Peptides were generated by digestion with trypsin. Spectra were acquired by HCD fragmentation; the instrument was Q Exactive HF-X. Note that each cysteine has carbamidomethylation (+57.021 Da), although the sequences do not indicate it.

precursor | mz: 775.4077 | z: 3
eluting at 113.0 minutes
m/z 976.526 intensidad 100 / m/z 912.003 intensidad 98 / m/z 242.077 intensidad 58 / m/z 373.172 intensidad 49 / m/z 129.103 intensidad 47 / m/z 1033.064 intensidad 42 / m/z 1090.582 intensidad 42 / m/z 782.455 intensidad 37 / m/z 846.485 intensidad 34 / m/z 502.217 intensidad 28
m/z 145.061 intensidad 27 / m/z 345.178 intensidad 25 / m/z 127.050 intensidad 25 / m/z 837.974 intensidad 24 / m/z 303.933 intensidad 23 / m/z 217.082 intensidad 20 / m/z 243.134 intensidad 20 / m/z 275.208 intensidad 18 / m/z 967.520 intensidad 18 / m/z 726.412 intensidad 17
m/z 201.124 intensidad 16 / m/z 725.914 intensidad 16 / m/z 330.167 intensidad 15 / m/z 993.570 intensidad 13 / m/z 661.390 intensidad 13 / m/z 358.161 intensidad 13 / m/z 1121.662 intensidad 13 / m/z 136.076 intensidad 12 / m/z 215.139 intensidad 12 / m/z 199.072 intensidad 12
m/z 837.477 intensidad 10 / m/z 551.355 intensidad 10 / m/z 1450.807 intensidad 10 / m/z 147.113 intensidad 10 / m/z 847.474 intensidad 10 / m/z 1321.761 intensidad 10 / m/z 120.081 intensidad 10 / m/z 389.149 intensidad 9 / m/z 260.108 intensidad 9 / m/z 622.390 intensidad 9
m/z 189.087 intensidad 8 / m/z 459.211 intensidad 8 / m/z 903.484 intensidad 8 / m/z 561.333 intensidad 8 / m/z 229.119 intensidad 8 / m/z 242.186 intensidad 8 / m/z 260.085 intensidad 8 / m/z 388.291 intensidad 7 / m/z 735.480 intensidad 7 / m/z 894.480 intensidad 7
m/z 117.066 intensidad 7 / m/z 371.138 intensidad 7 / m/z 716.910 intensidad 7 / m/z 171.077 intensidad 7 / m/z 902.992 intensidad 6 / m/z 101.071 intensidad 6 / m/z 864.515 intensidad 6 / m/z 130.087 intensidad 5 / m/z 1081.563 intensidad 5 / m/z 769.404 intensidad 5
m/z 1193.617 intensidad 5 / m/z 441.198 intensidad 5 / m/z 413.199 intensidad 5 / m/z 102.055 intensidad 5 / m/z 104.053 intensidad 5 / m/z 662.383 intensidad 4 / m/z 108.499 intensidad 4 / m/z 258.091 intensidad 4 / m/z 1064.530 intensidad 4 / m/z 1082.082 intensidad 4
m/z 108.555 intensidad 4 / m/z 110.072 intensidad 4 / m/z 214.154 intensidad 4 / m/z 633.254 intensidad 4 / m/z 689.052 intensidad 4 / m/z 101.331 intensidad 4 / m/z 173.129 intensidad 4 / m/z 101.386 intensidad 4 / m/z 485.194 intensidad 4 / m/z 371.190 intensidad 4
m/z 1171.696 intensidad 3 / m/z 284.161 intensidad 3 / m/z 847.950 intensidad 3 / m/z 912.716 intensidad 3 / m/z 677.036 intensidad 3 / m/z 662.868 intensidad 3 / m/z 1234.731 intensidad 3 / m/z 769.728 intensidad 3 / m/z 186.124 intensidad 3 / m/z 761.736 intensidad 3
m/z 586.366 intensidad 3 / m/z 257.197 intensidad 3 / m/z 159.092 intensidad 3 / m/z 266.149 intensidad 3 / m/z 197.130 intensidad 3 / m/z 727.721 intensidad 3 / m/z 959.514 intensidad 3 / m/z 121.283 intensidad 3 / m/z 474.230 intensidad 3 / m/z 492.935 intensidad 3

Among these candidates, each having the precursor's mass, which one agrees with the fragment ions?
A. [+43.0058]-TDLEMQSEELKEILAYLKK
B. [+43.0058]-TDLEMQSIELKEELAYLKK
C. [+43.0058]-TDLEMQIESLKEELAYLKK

The answer is C.

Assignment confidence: very likely, 90%
Labelled peaks: 976.526: y16^2+ | 912.003: y15^2+ | 242.077: b2-H2O | 373.172: b3 | 129.103: y1-H2O | 1033.064: y17^2+ | 1090.582: y18^2+ | 782.455: y13^2+ | 846.485: y14^2+ | 502.217: b4 | 145.061: b1 | 345.178: a3 | 837.974: y14-NH3^2+ | 217.082: ES internal | 243.134: LE internal | 275.208: y2 | 967.520: y16-H2O^2+ | 726.412: y12^2+ 13C | 201.124: SL internal | 725.914: y12^2+ | 330.167: IES internal | 993.570: y8 | 661.390: y11^2+ | 358.161: DLE internal | 1121.662: y9 | 136.076: imm(Y) | 215.139: LE-CO internal | 199.072: ES-H2O internal | 837.477: y14-H2O^2+ | 551.355: y4 | 1450.807: y12 | 147.113: y1 | 1321.761: y11 | 389.149: EMQ internal | 260.108: MQ internal | 622.390: y5 | 189.087: ES-CO internal | 903.484: y15-NH3^2+ | 561.333: y9^2+ | 229.119: DL internal | 242.186: LK internal | 260.085: b2 | 388.291: y3 | 735.480: y6 | 117.066: a1 | 371.138: EMQ-H2O internal | 716.910: y12-H2O^2+ | 902.992: y15-H2O^2+ | 101.071: imm(Q) | 864.515: y7 | 130.087: y1-NH3 | 1081.563: y18-H2O^2+ | 769.404: prec-H2O^3+ | 102.055: imm(E) | 104.053: imm(M) | 1082.082: y18-NH3^2+ | 633.254: b5 | 173.129: SL-CO internal | 371.190: QIE internal | 1234.731: y10 | 769.728: prec-NH3^3+ | 257.197: y2-H2O